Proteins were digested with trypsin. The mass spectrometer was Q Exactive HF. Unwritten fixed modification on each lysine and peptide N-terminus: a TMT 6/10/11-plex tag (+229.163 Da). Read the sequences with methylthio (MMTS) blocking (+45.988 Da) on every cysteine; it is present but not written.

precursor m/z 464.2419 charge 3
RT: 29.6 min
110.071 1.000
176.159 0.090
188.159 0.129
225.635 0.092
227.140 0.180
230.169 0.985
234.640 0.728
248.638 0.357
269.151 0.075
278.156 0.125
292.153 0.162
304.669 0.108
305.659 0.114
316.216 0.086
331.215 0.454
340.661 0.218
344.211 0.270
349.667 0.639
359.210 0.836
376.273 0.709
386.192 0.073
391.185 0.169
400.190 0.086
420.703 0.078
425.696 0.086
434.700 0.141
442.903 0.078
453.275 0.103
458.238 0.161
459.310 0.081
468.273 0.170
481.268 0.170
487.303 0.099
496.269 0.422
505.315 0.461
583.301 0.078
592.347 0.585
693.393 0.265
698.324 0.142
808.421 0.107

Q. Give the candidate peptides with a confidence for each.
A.
1. EHSDTSEK (confident)

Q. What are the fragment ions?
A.
- 110.071: imm(H)
- 230.169: tag ion
- 359.210: b1
- 376.273: y1
- 349.667: b4 2+
- 592.347: y3
- 505.315: y2
- 331.215: a1
- 496.269: b2
- 248.638: b2 2+
- 693.393: y4
- 340.661: b4-H2O 2+
- 468.273: a2
- 391.185: b5-H2O 2+
- 292.153: b3 2+
- 458.238: parent-H2O 3+
- 698.324: b4
- 434.700: b6-H2O 2+
- 808.421: y5
- 487.303: y2-H2O
- 400.190: b5 2+
- 583.301: b3

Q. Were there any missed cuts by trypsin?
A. None present.

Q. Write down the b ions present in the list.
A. b1, b2, b3, b4 and b5.

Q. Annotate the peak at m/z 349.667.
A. That's b4 2+ at m/z 349.667, in other words the first 4 residues (EHSD), charge 2+.